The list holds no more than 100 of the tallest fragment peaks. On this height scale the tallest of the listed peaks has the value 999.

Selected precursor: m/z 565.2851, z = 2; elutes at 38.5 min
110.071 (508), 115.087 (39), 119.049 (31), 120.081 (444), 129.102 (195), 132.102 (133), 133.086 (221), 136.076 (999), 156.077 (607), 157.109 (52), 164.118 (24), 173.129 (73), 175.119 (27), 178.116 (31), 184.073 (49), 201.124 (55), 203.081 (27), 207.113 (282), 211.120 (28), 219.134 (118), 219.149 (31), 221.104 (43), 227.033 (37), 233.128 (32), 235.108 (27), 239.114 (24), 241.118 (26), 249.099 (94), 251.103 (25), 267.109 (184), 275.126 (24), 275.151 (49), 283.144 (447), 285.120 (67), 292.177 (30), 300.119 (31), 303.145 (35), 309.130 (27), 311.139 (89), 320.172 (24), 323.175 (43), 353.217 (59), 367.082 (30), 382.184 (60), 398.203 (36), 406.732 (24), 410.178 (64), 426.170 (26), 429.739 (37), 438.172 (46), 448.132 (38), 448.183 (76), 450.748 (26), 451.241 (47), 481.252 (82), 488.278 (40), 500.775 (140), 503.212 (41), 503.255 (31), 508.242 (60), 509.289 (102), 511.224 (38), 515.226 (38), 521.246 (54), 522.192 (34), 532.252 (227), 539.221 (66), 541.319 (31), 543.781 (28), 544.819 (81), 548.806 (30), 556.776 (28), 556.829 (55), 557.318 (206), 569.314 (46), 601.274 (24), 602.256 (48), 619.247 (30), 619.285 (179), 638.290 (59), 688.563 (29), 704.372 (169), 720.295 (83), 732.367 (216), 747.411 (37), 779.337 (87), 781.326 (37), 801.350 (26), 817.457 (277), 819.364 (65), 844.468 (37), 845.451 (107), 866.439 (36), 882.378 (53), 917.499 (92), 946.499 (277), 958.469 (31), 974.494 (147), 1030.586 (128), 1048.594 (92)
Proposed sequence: RYPDSILEH
Posterior probability: 0.99
Other candidates: nothing close
PTMs: none | Calculated monoisotopic mass: 1128.5564 Da | Error: -0.6 ppm | Explained intensity: 44% | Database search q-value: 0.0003 | Taxon: Homo sapiens | Measured neutral mass: 1128.556 Da | Order taken from the database: R1-Y2, P3-D4
Fragment annotation:
imm. H	110.071
imm. Y	136.076
y1	156.077
y2-18	267.109
y2	285.120
a2	292.177
int. PDS	300.119
b2-17	303.145
b2	320.172
y3	398.203
b4-17	515.226
b4	532.252
precursor-17^2+	556.776
b5-18	601.274
b5-17	602.256
b5	619.285
a6	704.372
b6	732.367
a7	817.457
b7	845.451
a8	946.499
b8	974.494

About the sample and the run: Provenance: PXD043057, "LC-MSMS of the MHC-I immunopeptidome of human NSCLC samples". In terms of species, the sample is from Homo sapiens. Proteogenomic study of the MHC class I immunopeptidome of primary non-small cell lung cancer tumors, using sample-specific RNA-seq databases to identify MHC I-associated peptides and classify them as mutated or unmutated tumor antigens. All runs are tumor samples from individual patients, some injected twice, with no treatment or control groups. Recorded for this sample: material: lung tumor tissue; clinical group: non-small cell lung carcinoma; extract: MHC class I immunoprecipitation (W6/32), eluted peptides. The peptides went into the measurement without being digested by a protease. Instrument | orbitrap.